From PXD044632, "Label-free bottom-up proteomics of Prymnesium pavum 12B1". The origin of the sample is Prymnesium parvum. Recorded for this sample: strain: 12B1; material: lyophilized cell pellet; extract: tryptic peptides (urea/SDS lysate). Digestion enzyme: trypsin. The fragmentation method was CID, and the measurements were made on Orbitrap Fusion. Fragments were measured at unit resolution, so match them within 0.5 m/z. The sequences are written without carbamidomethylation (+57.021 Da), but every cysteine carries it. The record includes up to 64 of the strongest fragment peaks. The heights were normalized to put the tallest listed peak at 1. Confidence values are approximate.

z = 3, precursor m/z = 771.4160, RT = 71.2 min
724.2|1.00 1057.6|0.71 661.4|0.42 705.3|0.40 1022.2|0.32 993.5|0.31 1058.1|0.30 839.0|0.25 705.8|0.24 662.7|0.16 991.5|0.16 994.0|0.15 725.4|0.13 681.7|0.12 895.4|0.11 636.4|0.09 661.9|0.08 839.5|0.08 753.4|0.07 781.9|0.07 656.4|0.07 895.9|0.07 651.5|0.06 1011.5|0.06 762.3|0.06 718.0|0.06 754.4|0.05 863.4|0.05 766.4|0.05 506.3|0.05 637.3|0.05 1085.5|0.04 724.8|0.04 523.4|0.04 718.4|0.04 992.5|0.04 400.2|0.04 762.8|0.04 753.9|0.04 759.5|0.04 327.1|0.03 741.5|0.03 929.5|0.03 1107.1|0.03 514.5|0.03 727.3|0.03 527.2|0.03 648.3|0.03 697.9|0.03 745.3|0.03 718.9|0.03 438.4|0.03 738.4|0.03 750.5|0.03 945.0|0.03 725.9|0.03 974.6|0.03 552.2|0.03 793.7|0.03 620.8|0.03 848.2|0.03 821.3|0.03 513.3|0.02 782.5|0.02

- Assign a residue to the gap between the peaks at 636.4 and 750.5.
  The step is 114.1; asparagine (N) has residue mass 114.0 and matches it.

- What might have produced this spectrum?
  VVAGPVLNLQPGRPPTSNDQPR
Estimated probability: 0.99
Competing matches: nothing close

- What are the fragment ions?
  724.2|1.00[?] 1057.6|0.71[y20++] 661.4|0.42[y12++] 705.3|0.40[y20+++] 1022.2|0.32[y19++] 993.5|0.31[y18++] 1058.1|0.30[?] 839.0|0.25[y15++] 705.8|0.24[?] 662.7|0.16[y18+++] 991.5|0.16[b10] 994.0|0.15[?] 725.4|0.13[?] 681.7|0.12[y19+++] 895.4|0.11[y16++] 636.4|0.09[b7] 661.9|0.08[?] 839.5|0.08[?] 753.4|0.07[?] 781.9|0.07[y14++] 656.4|0.07[?] 895.9|0.07[?] 651.5|0.06[b13++] 1011.5|0.06[y9] 762.3|0.06[?] 718.0|0.06[?] 754.4|0.05[?] 863.4|0.05[b9] 766.4|0.05[?] 506.3|0.05[?] 637.3|0.05[b7 M+1] 1085.5|0.04[?] 724.8|0.04[?] 523.4|0.04[b6] 718.4|0.04[?] 992.5|0.04[b10 M+1] 400.2|0.04[y3] 762.8|0.04[?] 753.9|0.04[?] 759.5|0.04[?] 327.1|0.03[?] 741.5|0.03[?] 929.5|0.03[?] 1107.1|0.03[y21++] 514.5|0.03[?] 727.3|0.03[?] 527.2|0.03[?] 648.3|0.03[?] 697.9|0.03[?] 745.3|0.03[?] 718.9|0.03[?] 438.4|0.03[?] 738.4|0.03[?] 750.5|0.03[b8] 945.0|0.03[y17++] 725.9|0.03[?] 974.6|0.03[b10-NH3] 552.2|0.03[?] 793.7|0.03[?] 620.8|0.03[?] 848.2|0.03[?] 821.3|0.03[?] 513.3|0.02[?] 782.5|0.02[?]